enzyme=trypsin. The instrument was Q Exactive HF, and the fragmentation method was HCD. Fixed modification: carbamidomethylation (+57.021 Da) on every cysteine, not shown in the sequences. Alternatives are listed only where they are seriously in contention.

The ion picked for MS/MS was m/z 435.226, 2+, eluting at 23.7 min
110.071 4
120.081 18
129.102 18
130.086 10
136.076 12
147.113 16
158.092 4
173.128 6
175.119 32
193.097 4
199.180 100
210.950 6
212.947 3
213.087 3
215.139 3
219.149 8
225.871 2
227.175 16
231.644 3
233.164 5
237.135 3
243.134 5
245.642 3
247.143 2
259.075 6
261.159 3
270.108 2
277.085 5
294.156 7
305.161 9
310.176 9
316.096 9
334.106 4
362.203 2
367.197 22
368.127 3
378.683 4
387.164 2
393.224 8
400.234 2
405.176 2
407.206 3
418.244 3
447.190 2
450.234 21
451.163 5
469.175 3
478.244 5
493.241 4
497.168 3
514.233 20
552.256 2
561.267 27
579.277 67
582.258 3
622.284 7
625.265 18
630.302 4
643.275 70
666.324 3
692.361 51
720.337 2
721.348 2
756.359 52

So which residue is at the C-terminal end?
Lysine, written K.

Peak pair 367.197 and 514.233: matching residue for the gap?
A residue mass of 147.035, that of methionine (M) with oxidation, matches the observed gap of 147.036.

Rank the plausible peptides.
LLEM(ox)GYK, high

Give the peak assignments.
199.180 a2, 643.275 y5, 579.277 y5-CH4SO, 756.359 y6, 692.361 y6-CH4SO, 367.197 y3, 450.234 y4-CH4SO, 514.233 y4, 625.265 y5-H2O, 129.102 y1-H2O, 227.175 b2, 147.113 y1, 136.076 imm(Y), 130.086 y1-NH3, 316.096 int(EM(ox)G-H2O), 310.176 y2, 259.075 int(EM(ox)-H2O), 243.134 int(LE), 277.085 int(EM(ox)), 378.683 y6^2, 334.106 int(EM(ox)G), 215.139 int(LE-CO), 368.127 int(M(ox)GY), 497.168 int(EM(ox)GY), 447.190 int(LEM(ox)G)

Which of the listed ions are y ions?
y1, y2, y3, y4, y5 and y6.

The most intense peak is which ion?
The ion a2 accounts for m/z 199.180: the first 2 residues (LL), charge 1+, minus CO.

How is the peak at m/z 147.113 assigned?
The peak at m/z 147.113 is the ion y1, which here means the last residue (K), charge 1+.

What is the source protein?
ATP sulfurylase 1, chloroplastic (APS1, Q9LIK9, Arabidopsis thaliana), residues 267 to 273; it is shared, with other genes numbering 7.